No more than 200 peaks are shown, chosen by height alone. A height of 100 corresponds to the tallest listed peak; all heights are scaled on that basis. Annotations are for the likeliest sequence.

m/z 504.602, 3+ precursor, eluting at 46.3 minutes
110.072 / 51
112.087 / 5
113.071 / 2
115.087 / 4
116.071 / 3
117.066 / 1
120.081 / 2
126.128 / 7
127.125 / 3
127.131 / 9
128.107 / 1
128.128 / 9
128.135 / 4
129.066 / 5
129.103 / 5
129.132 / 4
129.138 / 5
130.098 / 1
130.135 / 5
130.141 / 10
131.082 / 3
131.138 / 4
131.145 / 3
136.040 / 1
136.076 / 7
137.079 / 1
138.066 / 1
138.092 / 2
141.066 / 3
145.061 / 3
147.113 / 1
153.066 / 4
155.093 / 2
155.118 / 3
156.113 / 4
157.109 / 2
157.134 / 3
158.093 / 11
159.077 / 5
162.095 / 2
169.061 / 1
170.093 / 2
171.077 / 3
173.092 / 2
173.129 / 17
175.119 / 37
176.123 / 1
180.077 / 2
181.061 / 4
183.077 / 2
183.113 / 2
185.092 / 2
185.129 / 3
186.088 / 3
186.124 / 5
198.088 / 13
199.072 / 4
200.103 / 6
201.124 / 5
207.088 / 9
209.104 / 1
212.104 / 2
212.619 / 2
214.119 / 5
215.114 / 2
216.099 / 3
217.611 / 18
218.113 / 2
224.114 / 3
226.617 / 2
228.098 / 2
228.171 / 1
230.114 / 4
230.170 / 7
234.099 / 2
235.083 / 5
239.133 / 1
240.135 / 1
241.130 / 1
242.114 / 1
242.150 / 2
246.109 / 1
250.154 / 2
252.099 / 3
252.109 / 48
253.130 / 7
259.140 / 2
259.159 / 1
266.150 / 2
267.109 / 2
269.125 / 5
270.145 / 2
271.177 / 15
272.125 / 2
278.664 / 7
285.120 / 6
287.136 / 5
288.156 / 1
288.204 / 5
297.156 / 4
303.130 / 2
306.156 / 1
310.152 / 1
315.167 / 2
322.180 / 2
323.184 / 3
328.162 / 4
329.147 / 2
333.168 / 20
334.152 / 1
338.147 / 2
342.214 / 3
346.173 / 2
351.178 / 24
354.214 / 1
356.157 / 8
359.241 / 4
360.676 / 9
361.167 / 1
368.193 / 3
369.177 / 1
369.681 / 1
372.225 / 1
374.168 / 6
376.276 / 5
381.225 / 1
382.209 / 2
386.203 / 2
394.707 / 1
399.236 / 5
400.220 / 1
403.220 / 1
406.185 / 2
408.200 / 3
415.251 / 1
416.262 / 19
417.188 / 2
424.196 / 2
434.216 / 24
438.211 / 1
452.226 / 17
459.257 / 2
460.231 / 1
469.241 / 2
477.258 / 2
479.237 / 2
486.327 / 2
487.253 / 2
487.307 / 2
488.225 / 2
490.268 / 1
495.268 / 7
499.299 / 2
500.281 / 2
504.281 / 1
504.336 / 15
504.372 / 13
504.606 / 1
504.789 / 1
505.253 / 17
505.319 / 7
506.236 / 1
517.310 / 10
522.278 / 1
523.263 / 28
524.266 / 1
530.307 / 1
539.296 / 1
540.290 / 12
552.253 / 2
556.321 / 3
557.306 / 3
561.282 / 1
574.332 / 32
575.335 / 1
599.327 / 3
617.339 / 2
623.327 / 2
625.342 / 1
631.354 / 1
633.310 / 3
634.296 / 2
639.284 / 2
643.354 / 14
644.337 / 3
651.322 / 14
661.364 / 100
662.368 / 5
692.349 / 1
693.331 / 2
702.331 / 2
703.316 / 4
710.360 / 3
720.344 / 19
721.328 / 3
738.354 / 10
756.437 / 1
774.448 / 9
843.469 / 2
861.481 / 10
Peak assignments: 175.119 is y1+, 288.204 is y2+, 359.241 is y3+, 416.262 is y4+, 517.310 is y5+, 259.159 is y5++, 574.332 is y6+, 661.364 is y7+, 774.448 is y8+, 861.481 is y9+, 495.268 is y10++, 252.109 is b2+, 351.178 is b3+, 452.226 is b4+, 226.617 is b4++, 523.263 is b5+, 651.322 is b6+, 738.354 is b7+, 369.681 is b7++, 157.109 is y1-H2O+, 158.093 is y1-NH3+, 271.177 is y2-NH3+, 342.214 is y3-NH3+, 399.236 is y4-NH3+, 499.299 is y5-H2O+, 500.281 is y5-NH3+, 250.154 is y5-H2O++, 556.321 is y6-H2O+, 557.306 is y6-NH3+, 278.664 is y6-H2O++, 643.354 is y7-H2O+, 644.337 is y7-NH3+, 322.180 is y7-H2O++, 756.437 is y8-H2O+, 843.469 is y9-H2O+, 522.278 is y11-NH3++, 234.099 is b2-H2O+, 235.083 is b2-NH3+, 333.168 is b3-H2O+, 334.152 is b3-NH3+, 434.216 is b4-H2O+, 217.611 is b4-H2O++, 506.236 is b5-NH3+, 253.130 is b5-H2O++, 633.310 is b6-H2O+, 634.296 is b6-NH3+, 720.344 is b7-H2O+, 721.328 is b7-NH3+, 360.676 is b7-H2O++, 361.167 is b7-NH3++, 224.114 is a2+, 323.184 is a3+, 623.327 is a6+, 710.360 is a7+, 504.606 is precursor+++, 117.066 is internal SG-CO, 129.066 is internal GA, 131.082 is internal GT-CO, 141.066 is internal GT-H2O, 145.061 is internal SG, 157.134 is internal AL-CO, 159.077 is internal GT, 173.092 is internal TA, 173.129 is internal VT-CO, 183.113 is internal VT-H2O, 185.129 is internal AL, 186.124 is internal NV-CO, 198.088 is internal QS-H2O, 200.103 is internal AQ, 201.124 is internal VT, 212.104 is internal TGA-H2O, 214.119 is internal NV, 216.099 is internal QS, 228.098 is internal SGT-H2O, 230.114 is internal TGA, 242.150 is internal GAL, 246.109 is internal SGT, 269.125 is internal AQS-H2O, 270.145 is internal SIS-H2O, 287.136 is internal AQS, 288.156 is internal SIS, 297.156 is internal NVT-H2O, 303.130 is internal SGTG, 315.167 is internal NVT, 386.203 is internal NVTA, 400.220 is internal VTAQ, 110.072 is imm. H, 112.087 is imm. R-NH3, 126.128 is reporter ion, 127.125 is reporter ion, 127.131 is reporter ion, 128.128 is reporter ion, 128.135 is reporter ion, 129.132 is reporter ion, 129.138 is reporter ion, 130.135 is reporter ion, 130.141 is reporter ion, 131.138 is reporter ion, 131.145 is reporter ion, 176.123 is y1+ isotope, 218.113 is b4-H2O++ isotope, 524.266 is b5+ isotope, 575.335 is y6+ isotope, 662.368 is y7+ isotope
Ranking: {"HNVTAQSISGTGALR": "confident"}
Modified residues: none
Share of listed intensity explained: 75%
Backbone bonds with an ion: 13 of 14
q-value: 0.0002
Order taken from the database: H1-N2

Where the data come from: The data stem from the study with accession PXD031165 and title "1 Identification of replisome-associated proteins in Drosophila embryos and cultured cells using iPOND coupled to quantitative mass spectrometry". Species sampled: Drosophila melanogaster. Conditions of this sample: extract: iPOND streptavidin pull-down of EdU-labelled nascent chromatin; multiplexed conditions: EdU pulse and thymidine chase replicates. Peptides were produced with trypsin as the protease. Fragmentation mode: HCD.